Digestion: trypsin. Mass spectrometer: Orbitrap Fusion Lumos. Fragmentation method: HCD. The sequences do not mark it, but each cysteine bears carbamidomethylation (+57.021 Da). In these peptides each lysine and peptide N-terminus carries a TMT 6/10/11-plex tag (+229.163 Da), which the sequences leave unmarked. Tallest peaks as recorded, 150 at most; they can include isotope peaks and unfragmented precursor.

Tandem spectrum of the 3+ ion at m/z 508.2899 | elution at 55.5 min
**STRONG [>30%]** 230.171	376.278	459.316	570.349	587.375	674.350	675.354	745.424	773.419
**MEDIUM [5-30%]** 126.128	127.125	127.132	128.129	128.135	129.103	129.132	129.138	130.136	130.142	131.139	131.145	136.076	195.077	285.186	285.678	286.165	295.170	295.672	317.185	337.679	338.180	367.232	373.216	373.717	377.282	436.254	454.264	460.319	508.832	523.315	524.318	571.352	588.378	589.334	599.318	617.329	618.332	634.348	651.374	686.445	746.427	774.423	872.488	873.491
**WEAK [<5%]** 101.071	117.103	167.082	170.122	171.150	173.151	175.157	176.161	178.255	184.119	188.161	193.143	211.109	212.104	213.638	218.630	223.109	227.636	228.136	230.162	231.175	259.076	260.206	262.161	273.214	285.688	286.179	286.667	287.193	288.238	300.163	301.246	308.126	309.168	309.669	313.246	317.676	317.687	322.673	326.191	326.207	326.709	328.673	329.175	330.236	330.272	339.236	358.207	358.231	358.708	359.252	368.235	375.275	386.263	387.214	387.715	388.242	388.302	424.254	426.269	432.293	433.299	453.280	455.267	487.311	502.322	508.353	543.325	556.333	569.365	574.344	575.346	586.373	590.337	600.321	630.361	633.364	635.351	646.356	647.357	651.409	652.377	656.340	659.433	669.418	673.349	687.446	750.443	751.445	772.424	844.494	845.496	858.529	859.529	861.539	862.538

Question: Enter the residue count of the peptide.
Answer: 9 amino acid residues.

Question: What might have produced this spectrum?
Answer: HSYGVVQM(+15.99)K
P(correct): 99%

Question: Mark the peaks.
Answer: 101.071 = Imm-Q, 126.128 = reporter ion, 127.125 = reporter ion, 127.132 = reporter ion, 128.129 = reporter ion, 128.135 = reporter ion, 129.132 = reporter ion, 129.138 = reporter ion, 130.136 = reporter ion, 130.142 = reporter ion, 131.139 = reporter ion, 131.145 = reporter ion, 136.076 = Imm-Y, 184.119 = b1^2, 218.630 = b2-H2O^2, 227.636 = b2^2, 228.136 = internal VQ, 230.162 = y2-CH4SO^2, 230.171 = whole tag, 231.175 = whole tag iso1, 262.161 = y2^2, 300.163 = b3-H2O^2, 308.126 = internal SYG, 309.168 = b3^2, 309.669 = b3^2 iso1, 317.676 = y3-NH3^2, 326.191 = y3^2, 328.673 = b4-H2O^2, 329.175 = b4-H2O^2 iso1, 337.679 = b4^2, 338.180 = b4^2 iso1, 339.236 = a1, 359.252 = y1-NH3, 367.232 = b1, 368.235 = b1 iso1, 376.278 = y1, 377.282 = y1 iso1, 387.214 = b5^2, 387.715 = b5^2 iso1, 426.269 = a2, 436.254 = b2-H2O, 454.264 = b2, 455.267 = b2 iso1, 459.316 = y2-CH4SO, 460.319 = y2-CH4SO iso1, 523.315 = y2, 524.318 = y2 iso1, 587.375 = y3-CH4SO, 588.378 = y3-CH4SO iso1, 589.334 = a3, 590.337 = a3 iso1, 599.318 = b3-H2O, 600.321 = b3-H2O iso1, 617.329 = b3, 618.332 = b3 iso1, 633.364 = y3-H2O, 634.348 = y3-NH3, 635.351 = y3-NH3 iso1, 646.356 = a4, 647.357 = a4 iso1, 651.374 = y3, 652.377 = y3 iso1, 656.340 = b4-H2O, 674.350 = b4, 675.354 = b4 iso1, 686.445 = y4-CH4SO, 687.446 = y4-CH4SO iso1, 745.424 = a5, 746.427 = a5 iso1, 750.443 = y4, 751.445 = y4 iso1, 773.419 = b5, 774.423 = b5 iso1, 844.494 = a6, 845.496 = a6 iso1, 872.488 = b6, 873.491 = b6 iso1